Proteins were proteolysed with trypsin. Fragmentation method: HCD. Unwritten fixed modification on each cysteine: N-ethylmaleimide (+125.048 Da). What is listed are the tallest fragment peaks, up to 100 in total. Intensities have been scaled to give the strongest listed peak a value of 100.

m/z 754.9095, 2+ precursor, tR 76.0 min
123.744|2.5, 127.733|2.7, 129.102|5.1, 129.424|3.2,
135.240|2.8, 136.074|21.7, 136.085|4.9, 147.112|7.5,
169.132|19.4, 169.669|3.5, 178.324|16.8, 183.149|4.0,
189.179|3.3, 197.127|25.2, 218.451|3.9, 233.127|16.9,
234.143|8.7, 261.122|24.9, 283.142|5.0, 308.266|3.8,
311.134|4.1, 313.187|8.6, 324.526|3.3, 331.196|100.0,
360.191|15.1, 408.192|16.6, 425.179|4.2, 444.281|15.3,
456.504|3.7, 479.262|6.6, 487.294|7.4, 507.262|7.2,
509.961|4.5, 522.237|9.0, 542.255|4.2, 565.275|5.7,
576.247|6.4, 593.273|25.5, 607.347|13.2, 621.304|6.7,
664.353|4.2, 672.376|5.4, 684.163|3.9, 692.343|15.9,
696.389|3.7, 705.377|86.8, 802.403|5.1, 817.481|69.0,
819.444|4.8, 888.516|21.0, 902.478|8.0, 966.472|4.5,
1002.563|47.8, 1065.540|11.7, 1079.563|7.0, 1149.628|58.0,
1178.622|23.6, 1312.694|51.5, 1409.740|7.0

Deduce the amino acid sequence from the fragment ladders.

The precursor has m/z 754.9095 and charge 2+, which gives a neutral mass of 1507.804 Da.

y series, read from the C-terminus, beginning at water plus a proton (19.018):
y1 147.112: +128.094 = K
y2 234.143: +87.031 = S
y3 331.196: +97.053 = P
y4 444.281: +113.085 = L/I
y5 607.347: +163.066 = Y
y7 817.481: +210.134 = tentatively L/I + P, order unknown
y8 888.516: +71.035 = A
y9 1002.563: +114.047 = N
y10 1149.628: +147.065 = F
y11 1312.694: +163.066 = Y
y12 1409.740: +97.046 = P
Whole peptide (MH+) minus the last y ion: 99.07 = V

Reading from the N-terminal end, the b series starts at a proton (1.007):
b2 197.127: +196.120 = tentatively P + V, order unknown
b3 360.191: +163.064 = Y
b4 507.262: +147.071 = F
b5 621.304: +114.042 = N
b6 692.343: +71.039 = A
b8 902.478: +210.135 = tentatively L/I + P, order unknown
b9 1065.540: +163.062 = Y
b10 1178.622: +113.082 = L/I
Spacing between the final b ion and MH+ minus water: 312.18 = residues not identified by this step

Combined: VPYFNA<210.135>YLPSK. These steps give only the mass of each gap. Mass does not tell L from I, so L stands for either.

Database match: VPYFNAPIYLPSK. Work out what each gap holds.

210.135 Da is PI, whose residues add up to 210.137.
Peptide mass: 1507.808 Da (calculated).

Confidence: confident, 99%
Fragment ions: 129.102 [y1-H2O] | 136.074 [imm. Y] | 147.112 [y1] | 169.132 [a2] | 197.127 [b2] | 233.127 [int PY-CO] | 234.143 [y2] | 261.122 [int PY] | 313.187 [y3-H2O] | 331.196 [y3] | 360.191 [b3] | 408.192 [int PYF] | 425.179 [int YFN] | 444.281 [y4] | 479.262 [a4] | 487.294 [int PIYL] | 507.262 [b4] | 522.237 [int PYFN] | 593.273 [int PYFNA] | 607.347 [y5] | 621.304 [b5] | 692.343 [b6] | 705.377 [y12++] | 817.481 [y7] | 888.516 [y8] | 902.478 [b8] | 1002.563 [y9] | 1065.540 [b9] | 1149.628 [y10] | 1178.622 [b10] | 1312.694 [y11] | 1409.740 [y12]